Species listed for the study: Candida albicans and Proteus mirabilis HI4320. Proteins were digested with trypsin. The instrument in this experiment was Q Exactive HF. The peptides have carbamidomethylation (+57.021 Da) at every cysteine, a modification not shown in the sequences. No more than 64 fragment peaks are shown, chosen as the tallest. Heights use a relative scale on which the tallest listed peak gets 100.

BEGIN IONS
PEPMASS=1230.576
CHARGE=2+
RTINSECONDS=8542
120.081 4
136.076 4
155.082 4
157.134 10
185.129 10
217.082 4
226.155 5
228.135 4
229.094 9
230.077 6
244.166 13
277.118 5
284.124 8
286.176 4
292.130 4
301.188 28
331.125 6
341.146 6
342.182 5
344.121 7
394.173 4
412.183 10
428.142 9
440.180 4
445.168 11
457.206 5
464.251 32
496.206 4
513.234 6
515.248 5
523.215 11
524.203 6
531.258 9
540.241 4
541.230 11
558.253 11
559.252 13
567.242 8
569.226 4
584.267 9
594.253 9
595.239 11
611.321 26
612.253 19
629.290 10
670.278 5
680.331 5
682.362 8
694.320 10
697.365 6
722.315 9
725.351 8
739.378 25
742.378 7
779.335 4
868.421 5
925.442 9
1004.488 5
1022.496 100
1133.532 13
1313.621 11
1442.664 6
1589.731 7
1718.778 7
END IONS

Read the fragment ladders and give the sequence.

The neutral mass of the precursor (m/z 1230.576, 2+) is 2459.137 Da.

The y series is read from the C-terminus and starts from water plus a proton (19.018):
y2 244.166: +225.148 = possibly K + P
y3 301.188: +57.022 = G
y4 464.251: +163.063 = Y
y5 611.321: +147.070 = F
y6 682.362: +71.041 = A
y7 739.378: +57.016 = G
y8 868.421: +129.043 = E
y9 925.442: +57.021 = G
y10 1022.496: +97.054 = P
y12 1313.621: +291.125 = possibly Q + Y
y13 1442.664: +129.043 = E
y14 1589.731: +147.067 = F
y15 1718.778: +129.047 = E
The gap from the last y ion to the whole peptide (MH+) is 741.37, which corresponds to an open gap

The b-ion series, read from the N-terminus, with a start of 1.007 (one proton):
b2 185.129: +184.122 = possibly A + L/I
b3 286.176: +101.047 = T
b5 515.248: +229.072 = possibly D + N
b6 629.290: +114.042 = N
b7 742.378: +113.088 = L/I

Together the steps give (184.122 Da)T(229.072 Da)NLEFE(291.125 Da)PGEGAFYG(225.148 Da), with each open stretch written as its mass. I and L are not distinguished.

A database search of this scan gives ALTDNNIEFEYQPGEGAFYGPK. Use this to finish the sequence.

184.122 = AL (calculated 184.121)
229.072 = DN (calculated 229.070)
291.125 = YQ (calculated 291.122)
225.148 = PK (calculated 225.148)
Whole peptide: calculated 2459.128 Da, measured 2459.137.

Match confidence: secure, 99%
Annotated peaks: 1022.496 = y10, 464.251 = y4, 301.188 = y3, 611.321 = y5, 739.378 = y7, 1133.532 = y11-NH3, 559.252 = int PGEGAF, 244.166 = y2, 1313.621 = y12, 445.168 = int TDNN, 185.129 = b2, 629.290 = b6, 412.183 = int QPGE, 157.134 = a2, 925.442 = y9, 229.094 = int NN, 284.124 = int PGE, 725.351 = b7-NH3, 682.362 = y6, 1589.731 = y14, 1718.778 = y15, 742.378 = b7, 344.121 = int DNN, 341.146 = int PGEG, 1442.664 = y13, 230.077 = int DN, 331.125 = int TDN, 457.206 = int DNNI, 868.421 = y8, 1004.488 = y10-H2O, 515.248 = b5, 277.118 = int EF, 226.155 = y2-H2O, 569.226 = int EFEY, 440.180 = int FEY, 292.130 = int YQ, 136.076 = imm Y, 228.135 = int NI, 286.176 = b3, 120.081 = imm F, 217.082 = int TD, 155.082 = int PG